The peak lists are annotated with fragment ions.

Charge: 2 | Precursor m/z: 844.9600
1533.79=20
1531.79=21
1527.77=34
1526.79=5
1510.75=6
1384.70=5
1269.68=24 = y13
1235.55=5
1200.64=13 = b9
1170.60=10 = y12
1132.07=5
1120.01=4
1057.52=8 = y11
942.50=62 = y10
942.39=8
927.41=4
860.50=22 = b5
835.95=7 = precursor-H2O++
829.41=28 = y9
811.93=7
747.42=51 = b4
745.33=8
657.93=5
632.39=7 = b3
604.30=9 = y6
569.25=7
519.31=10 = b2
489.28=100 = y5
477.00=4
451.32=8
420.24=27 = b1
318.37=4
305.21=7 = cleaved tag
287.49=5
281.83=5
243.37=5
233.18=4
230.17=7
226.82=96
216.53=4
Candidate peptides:
#1 (+304.21)-DVLDLPAGN(+0.98)GVSAR (prob. 0.99)
PTMs: a TMTpro tag on the N-terminus and deamidation on N9
Elemental formula: C66[13C]7H122N18[15N]2O25
Precursor mass error: -0.7 ppm
Explained intensity: 57%
Protein match: Putative methyltransferase (Bd1701, Q6MMD4)
Precursor neutral mass: 1687.905 Da

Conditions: Peptides were generated by digestion with trypsin. Instrument of acquisition: Orbitrap Fusion Lumos.